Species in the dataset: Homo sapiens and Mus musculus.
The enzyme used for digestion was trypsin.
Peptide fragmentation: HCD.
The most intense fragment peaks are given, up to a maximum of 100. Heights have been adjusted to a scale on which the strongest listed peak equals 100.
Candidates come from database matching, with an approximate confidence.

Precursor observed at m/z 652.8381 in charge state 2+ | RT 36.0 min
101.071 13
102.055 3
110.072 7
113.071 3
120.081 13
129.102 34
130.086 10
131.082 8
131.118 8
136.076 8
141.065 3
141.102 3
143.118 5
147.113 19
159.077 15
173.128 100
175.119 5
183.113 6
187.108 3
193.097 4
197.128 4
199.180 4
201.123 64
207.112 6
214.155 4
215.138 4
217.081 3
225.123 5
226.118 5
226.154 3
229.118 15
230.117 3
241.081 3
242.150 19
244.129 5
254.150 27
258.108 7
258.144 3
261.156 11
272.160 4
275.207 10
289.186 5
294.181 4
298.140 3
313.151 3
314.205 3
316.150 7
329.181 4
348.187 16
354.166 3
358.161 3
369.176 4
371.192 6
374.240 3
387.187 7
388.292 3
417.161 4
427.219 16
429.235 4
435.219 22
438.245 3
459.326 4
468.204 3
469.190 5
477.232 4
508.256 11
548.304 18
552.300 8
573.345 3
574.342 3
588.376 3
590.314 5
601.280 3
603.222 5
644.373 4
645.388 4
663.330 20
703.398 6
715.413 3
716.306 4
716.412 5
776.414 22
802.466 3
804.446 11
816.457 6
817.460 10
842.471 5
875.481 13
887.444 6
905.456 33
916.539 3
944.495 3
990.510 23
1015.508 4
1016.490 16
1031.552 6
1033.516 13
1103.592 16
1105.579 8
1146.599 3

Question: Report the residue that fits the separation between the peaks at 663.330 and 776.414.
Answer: The spacing of 113.084 matches leucine or isoleucine (L/I), whose residue mass is 113.084.

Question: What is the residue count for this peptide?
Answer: 12 residues.

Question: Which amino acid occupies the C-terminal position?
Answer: K (lysine).

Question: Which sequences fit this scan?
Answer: ASLQELDLSSNK
Confidence: very strong, 99%

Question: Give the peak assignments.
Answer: [(129.10, "y1-H2O"), (905.46, "y8"), (254.15, "b3-H2O"), (776.41, "y7"), (435.22, "y4"), (663.33, "y6"), (147.11, "y1"), (548.30, "y5"), (1016.49, "y9-NH3"), (348.19, "y3"), (159.08, "b2"), (1033.52, "y9"), (101.07, "Imm-Q"), (508.26, "y9-H2O^2"), (261.16, "y2"), (130.09, "y1-NH3"), (131.08, "a2"), (316.15, "int DLS"), (887.44, "y8-H2O"), (371.19, "int LQE"), (244.13, "y2-NH3"), (272.16, "b3"), (429.24, "int LDLS"), (1015.51, "y9-H2O"), (329.18, "int SLQ"), (141.07, "b2-H2O"), (1146.60, "y10"), (102.06, "Imm-E"), (358.16, "int ELD"), (298.14, "int DLS-H2O")]
Probable second peptide in the scan: ASIDVTAAAQNIK, 2+, precursor 651.36. Ions: y3 374.24, b4 387.19, y6 644.37, y7 715.41, y8 816.46